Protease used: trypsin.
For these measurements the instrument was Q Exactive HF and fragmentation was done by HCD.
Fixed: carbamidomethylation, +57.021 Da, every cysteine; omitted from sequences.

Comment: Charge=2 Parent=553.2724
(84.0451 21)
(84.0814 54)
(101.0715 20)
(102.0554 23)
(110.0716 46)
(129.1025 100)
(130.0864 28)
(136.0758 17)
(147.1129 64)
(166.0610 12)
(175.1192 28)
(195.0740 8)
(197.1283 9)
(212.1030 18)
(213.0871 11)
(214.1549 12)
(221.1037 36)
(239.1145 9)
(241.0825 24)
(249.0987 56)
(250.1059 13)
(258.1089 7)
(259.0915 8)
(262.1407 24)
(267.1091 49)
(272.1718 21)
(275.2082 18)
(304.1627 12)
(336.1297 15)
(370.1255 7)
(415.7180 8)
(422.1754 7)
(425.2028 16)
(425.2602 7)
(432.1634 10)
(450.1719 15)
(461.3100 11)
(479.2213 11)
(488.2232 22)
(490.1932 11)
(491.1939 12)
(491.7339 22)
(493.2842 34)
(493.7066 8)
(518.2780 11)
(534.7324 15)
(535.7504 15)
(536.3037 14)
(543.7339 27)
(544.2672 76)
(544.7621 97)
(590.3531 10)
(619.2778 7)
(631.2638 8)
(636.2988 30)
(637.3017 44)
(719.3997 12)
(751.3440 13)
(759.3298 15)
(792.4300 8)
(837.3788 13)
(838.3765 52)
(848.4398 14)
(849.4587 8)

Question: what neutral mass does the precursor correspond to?
By the relation M = (m/z − 1.00728) × 2, M is 1104.530 Da.

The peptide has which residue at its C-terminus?
Lysine (K).

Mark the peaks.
[(147.1129, "y1"), (275.2082, "y2"), (461.3100, "y4"), (590.3531, "y5"), (719.3997, "y6"), (848.4398, "y7"), (258.1089, "b2"), (129.1025, "y1-H2O"), (130.0864, "y1-NH3"), (415.7180, "y7-H2O++"), (241.0825, "b2-NH3"), (370.1255, "b3-NH3"), (101.0715, "a1"), (544.2672, "precursor-H2O++"), (544.7621, "precursor-NH3++"), (84.0451, "imm E-H2O"), (84.0814, "imm K-NH3"), (102.0554, "imm E")]

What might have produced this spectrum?
QEEEESVKK [very high, 99%]

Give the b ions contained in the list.
b2.

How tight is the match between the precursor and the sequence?
Against the calculated m/z of 553.2722, the error is +0.3 ppm.

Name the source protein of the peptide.
YTH domain-containing family protein 2 (YTHDF2, Q9Y5A9), residues 564 to 572.

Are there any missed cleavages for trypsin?
1, located after K8.